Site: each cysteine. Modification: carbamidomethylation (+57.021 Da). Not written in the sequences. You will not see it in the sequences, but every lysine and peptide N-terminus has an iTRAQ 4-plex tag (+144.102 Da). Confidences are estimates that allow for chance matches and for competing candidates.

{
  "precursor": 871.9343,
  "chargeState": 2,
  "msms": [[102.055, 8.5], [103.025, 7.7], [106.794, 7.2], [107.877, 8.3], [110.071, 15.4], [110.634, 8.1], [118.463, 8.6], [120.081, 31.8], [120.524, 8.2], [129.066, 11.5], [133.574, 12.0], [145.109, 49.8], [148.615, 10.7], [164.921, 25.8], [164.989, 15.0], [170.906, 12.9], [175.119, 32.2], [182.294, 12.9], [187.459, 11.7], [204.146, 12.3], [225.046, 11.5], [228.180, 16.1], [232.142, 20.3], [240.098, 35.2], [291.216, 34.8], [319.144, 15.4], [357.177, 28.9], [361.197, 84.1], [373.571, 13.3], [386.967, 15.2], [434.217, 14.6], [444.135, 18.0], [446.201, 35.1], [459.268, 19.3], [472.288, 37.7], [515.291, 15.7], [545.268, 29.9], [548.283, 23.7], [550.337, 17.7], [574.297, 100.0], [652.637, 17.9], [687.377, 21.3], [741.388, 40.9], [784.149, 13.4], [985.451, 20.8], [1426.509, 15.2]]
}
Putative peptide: SINDLAPPEWDWR, 99%
Modified residues: only the fixed ones | Molecular formula: C77[13C]3H115N20[15N]O23 | Matched intensity: 40% | Cleavages seen: 7 of 12 | Taxon: Mus musculus | Measured neutral mass: 1741.854 Da | Residues the ladder does not order: I2-N3, P7-D11
Assignments:
immonium E	102.055
tag ion	145.109
y1	175.119
a1	204.146
b1	232.142
y2	361.197
b3	459.268
b4	574.297
b5	687.377
b6-NH3	741.388
y7	985.451

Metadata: Source organism: Mus musculus. Conditions of this sample: material: sperm; itraq mix: Cmtm4 knockout and wild type. Proteolysis: trypsin. Spectra were acquired on Q Exactive.